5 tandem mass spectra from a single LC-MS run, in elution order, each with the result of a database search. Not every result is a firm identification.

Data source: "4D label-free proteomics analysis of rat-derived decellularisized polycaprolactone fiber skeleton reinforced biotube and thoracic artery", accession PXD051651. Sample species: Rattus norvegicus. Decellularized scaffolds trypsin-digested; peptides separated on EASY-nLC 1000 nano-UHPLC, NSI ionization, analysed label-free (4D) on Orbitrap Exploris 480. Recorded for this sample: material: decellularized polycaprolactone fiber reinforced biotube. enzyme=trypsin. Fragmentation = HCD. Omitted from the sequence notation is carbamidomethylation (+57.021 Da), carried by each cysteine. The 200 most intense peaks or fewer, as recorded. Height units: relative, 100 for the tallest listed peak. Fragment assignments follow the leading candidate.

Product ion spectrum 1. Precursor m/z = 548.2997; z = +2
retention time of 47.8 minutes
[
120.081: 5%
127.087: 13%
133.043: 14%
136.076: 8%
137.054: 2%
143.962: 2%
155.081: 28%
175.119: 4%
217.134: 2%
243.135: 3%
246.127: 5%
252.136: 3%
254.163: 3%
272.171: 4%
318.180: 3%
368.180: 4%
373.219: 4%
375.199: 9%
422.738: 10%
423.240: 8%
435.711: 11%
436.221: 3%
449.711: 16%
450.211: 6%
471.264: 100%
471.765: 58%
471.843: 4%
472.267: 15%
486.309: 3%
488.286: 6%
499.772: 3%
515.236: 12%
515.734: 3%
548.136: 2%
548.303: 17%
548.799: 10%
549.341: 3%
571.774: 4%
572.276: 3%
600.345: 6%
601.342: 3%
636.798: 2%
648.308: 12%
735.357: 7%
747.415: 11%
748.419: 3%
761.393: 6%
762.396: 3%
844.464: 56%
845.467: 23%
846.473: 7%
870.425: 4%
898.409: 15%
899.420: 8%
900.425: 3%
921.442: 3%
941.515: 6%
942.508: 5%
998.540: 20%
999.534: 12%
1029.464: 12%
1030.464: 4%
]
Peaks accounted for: 120.081: F immonium, 127.087: a2, 155.081: b2, 175.119: y1, 252.136: b3, 272.171: y2, 373.219: y3, 422.738: y7++, 423.240: y7++ isotope, 471.264: y8++, 471.765: y8++ isotope, 472.267: y8++ 2nd isotope, 486.309: y4, 499.772: y9++, 548.303: parent++, 600.345: y5, 747.415: y6, 748.419: y6 isotope, 844.464: y7, 845.467: y7 isotope, 846.473: y7 2nd isotope, 941.515: y8, 998.540: y9
Proposed peptide: PGPPFNITPR, 90%
Mods: none
Molecular formula: C51H78N14O13
Precursor error: -2.2 ppm
Share of listed intensity explained: 63%
Backbone bonds with an ion: 9 of 9
Precursor neutral mass: 1094.585 Da
Probable co-eluting peptide: RPHETGGYMLECLCLGNGK/4 at m/z 548.75, with 254.163: b2, 375.199: y4, 488.286: y5, 648.308: y6, 735.357: b7, 761.393: y7, 898.409: b8

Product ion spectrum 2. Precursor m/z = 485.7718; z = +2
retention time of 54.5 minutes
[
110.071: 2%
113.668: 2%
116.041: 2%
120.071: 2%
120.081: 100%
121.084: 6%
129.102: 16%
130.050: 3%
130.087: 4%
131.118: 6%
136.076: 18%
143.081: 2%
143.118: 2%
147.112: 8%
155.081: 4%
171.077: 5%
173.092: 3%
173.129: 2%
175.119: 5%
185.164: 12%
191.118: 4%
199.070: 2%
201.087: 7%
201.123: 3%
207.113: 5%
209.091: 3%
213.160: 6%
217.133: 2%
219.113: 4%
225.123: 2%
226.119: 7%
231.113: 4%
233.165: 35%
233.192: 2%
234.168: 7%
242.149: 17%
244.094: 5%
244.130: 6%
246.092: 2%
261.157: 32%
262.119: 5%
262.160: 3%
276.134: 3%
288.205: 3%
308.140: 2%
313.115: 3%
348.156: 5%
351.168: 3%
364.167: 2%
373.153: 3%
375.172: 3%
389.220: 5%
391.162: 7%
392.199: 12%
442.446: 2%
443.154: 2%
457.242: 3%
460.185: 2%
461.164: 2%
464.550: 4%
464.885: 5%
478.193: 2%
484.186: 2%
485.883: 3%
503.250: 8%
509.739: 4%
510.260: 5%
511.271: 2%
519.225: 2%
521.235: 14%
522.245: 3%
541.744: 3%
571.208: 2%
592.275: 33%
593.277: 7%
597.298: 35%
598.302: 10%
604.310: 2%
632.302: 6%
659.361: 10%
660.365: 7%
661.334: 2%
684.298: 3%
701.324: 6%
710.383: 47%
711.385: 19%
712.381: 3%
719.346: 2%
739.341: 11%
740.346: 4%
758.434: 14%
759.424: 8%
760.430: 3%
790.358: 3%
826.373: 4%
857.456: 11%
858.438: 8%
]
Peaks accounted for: 120.081: F immonium, 121.084: F immonium isotope, 173.129: internal IS-CO, 175.119: y1, 201.123: internal IS, 233.165: a2, 234.168: a2 isotope, 261.157: b2, 262.160: b2 isotope, 510.260: y4, 597.298: y5, 598.302: y5 isotope, 710.383: y6, 711.385: y6 isotope, 857.456: y7
Proposed peptide: LFISSTFR, 70%
Precursor neutral mass: 969.529 Da
Probable co-eluting peptide: IQFNESFAEMNK/3 at m/z 486.56, with 147.112: y1, 242.149: b2, 389.220: b3, 392.199: y3, 521.235: y4, 592.275: y5, 632.302: b5, 739.341: y6, 826.373: y7

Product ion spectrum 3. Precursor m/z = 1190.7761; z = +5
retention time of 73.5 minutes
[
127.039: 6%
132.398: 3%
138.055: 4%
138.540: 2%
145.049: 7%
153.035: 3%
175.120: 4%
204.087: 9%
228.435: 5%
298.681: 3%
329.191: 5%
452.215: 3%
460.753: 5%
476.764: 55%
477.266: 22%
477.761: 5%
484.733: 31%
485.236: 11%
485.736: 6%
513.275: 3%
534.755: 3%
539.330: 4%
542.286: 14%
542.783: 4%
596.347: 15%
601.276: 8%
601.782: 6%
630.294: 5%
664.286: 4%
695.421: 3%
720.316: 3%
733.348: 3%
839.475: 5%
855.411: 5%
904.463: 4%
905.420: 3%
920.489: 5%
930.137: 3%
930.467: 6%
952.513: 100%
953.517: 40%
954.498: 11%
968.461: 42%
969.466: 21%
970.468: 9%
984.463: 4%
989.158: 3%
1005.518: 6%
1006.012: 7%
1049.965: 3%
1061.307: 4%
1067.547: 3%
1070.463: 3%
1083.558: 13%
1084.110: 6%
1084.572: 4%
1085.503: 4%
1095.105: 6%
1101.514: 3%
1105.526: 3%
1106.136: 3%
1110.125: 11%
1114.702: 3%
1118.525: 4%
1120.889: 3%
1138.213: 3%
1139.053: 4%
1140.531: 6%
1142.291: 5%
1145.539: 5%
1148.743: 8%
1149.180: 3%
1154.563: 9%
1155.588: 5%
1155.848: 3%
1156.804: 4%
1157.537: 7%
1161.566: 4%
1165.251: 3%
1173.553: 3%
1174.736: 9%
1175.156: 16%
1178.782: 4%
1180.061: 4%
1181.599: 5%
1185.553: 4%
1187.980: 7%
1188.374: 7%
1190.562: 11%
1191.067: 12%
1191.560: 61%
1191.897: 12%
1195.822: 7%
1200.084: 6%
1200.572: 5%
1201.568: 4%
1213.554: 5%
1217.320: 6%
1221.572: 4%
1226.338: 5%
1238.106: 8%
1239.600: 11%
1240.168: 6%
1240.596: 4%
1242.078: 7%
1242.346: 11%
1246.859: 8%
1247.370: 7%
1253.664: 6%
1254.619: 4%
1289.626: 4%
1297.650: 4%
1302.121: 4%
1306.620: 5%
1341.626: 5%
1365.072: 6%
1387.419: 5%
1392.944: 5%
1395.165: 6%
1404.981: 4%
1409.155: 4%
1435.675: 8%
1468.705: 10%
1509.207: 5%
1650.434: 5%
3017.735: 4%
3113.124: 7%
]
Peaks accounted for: no ion series assigned
Proposed peptide: no peptide assigned
Precursor neutral mass: 5948.844 Da

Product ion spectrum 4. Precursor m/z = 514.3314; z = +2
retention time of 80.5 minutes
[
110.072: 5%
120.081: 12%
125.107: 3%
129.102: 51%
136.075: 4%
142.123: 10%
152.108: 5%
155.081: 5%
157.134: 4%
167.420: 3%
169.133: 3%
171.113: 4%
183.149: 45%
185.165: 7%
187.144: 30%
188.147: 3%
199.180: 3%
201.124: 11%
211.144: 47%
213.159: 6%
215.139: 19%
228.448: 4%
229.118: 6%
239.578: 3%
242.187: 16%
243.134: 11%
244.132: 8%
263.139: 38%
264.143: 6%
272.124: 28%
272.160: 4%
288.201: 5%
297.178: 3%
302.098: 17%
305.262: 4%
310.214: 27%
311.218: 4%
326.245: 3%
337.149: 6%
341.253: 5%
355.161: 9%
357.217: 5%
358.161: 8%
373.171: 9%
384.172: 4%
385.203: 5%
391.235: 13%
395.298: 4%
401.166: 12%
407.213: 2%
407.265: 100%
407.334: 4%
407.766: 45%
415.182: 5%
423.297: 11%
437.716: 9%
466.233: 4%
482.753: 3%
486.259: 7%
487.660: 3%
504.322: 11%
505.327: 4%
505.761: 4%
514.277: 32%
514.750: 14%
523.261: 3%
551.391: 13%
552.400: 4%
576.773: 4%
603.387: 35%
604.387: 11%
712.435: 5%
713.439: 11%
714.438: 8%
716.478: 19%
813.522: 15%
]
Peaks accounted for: no ion series assigned
Proposed peptide: no peptide assigned
Precursor neutral mass: 1026.648 Da

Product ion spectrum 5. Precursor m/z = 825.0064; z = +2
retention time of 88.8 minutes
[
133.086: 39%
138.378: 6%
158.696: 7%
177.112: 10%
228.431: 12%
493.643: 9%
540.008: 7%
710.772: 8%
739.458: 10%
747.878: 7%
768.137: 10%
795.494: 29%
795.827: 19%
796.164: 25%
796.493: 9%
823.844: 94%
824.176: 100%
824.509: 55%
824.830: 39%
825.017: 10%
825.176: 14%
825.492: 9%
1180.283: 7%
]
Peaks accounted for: no ion series assigned
Proposed peptide: no confident match
Precursor neutral mass: 1647.998 Da